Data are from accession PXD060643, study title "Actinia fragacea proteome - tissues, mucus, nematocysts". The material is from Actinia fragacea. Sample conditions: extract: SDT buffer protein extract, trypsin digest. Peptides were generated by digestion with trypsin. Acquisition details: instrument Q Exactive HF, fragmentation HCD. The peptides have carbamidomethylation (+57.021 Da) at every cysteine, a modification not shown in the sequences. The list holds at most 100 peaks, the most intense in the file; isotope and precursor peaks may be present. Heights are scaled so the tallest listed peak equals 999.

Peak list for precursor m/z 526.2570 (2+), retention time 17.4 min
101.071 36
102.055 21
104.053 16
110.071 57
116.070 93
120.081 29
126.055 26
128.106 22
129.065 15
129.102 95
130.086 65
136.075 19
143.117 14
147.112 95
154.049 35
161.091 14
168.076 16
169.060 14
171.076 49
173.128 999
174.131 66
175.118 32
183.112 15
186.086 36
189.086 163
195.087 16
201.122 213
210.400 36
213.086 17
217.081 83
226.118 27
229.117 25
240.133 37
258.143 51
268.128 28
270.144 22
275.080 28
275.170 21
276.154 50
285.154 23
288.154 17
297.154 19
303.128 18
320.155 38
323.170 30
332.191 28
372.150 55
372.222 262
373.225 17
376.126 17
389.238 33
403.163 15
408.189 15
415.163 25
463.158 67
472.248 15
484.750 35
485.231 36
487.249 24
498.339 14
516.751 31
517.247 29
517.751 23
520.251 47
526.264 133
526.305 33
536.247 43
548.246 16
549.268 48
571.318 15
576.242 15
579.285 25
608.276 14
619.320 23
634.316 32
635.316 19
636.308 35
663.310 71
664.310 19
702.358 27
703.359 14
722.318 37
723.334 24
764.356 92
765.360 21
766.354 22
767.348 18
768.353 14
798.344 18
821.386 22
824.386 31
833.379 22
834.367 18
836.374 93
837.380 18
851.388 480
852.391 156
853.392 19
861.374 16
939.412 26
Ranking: {"SLSTNCIEK": "99%"}
PTMs: only the fixed ones | Chemical formula: C42H74N12O17S | Backbone bonds with an ion: 7 of 8 | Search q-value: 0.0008 | Protein: Dynein axonemal light chain 1 (LOC116297538, A0A6P8I1M7) | Neutral mass: 1050.499 Da | Termini: one end was not made by the enzyme | Order taken from the database: S1-L2
Ion assignments: 102.055 = Imm-E, 129.102 = y1-H2O, 130.086 = y1-NH3, 147.112 = y1, 161.091 = int(ST-CO), 171.076 = int(ST-H2O), 173.128 = a2, 174.131 = a2 isotope, 183.112 = b2-H2O, 189.086 = int(ST), 201.122 = b2, 258.143 = y2-H2O, 270.144 = b3-H2O, 275.080 = int(NC), 276.154 = y2, 288.154 = b3, 303.128 = int(STN), 376.126 = int(TNC), 389.238 = y3, 403.163 = int(CIE), 463.158 = int(STNC), 485.231 = b5-H2O, 549.268 = y4, 663.310 = y5, 664.310 = y5 isotope, 764.356 = y6, 765.360 = y6 isotope, 833.379 = y7-H2O, 834.367 = y7-NH3, 851.388 = y7, 852.391 = y7 isotope, 853.392 = y7 2nd isotope